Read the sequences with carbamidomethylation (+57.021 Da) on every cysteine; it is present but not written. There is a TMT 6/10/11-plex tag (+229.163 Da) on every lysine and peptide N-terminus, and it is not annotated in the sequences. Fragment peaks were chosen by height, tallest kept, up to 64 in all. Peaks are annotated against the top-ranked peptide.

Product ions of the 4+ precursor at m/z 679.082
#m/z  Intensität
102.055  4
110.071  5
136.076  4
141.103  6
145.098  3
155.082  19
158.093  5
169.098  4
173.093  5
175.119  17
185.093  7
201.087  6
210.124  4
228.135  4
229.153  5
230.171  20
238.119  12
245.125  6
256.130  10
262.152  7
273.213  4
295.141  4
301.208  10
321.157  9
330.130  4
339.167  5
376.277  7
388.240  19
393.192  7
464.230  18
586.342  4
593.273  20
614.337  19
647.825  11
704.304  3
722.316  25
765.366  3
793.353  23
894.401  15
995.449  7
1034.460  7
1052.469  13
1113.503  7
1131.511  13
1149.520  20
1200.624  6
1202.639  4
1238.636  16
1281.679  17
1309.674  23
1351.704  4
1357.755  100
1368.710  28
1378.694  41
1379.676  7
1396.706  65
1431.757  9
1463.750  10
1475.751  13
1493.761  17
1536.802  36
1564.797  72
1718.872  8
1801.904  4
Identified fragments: 175.12 (y1), 262.15 (y2), 393.19 (y3), 464.23 (y4), 593.27 (y5), 722.32 (y6), 793.35 (y7), 894.40 (y8), 995.45 (y9), 1052.47 (y10), 1149.52 (y11), 301.21 (b1), 388.24 (b2), 614.34 (b4), 1238.64 (b9), 1309.67 (b10), 1396.71 (b11), 1493.76 (b12), 1564.80 (b13), 1718.87 (b15), 158.09 (y1-17), 245.13 (y2-17), 704.30 (y6-18), 1034.46 (y10-18), 1131.51 (y11-18), 1378.69 (b11-18), 1379.68 (b11-17), 1475.75 (b12-18), 1801.90 (b16-18), 273.21 (a1), 586.34 (a4), 1281.68 (a10), 1368.71 (a11), 1536.80 (a13), 141.10 (internal PA-28), 145.10 (internal TA-28), 155.08 (internal PG), 169.10 (internal PA), 173.09 (internal TA), 185.09 (internal SP), 201.09 (internal AE), 238.12 (internal ASP-18), 256.13 (internal ASP), 330.13 (internal AEE), 102.06 (imm(E)), 230.17 (cleaved tag)
Sequence: ASPEPQRENASPAPGTTAEEAMSR [99%]
Molecular formula: C108[13C]4H182N33[15N]O42S | Intensity explained: 78% | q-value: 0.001 | Neutral mass: 2712.299 Da

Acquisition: This sample is of Homo sapiens origin. Conditions of this sample: strain: iPSC line with NKX2-1 GFP and SFTPC tdTomato reporters; material: iPSC-derived alveolar epithelial type 2 cells; genotype: doxycycline-inducible KRAS G12D in AAVS1; extract: whole proteome; tmt mix: doxycycline vs vehicle. Cleavage enzyme: trypsin. What were the spectra measured on? Q Exactive HF-X. Processing: isotope clusters collapsed and converted to charge 1; other peaks left as measured.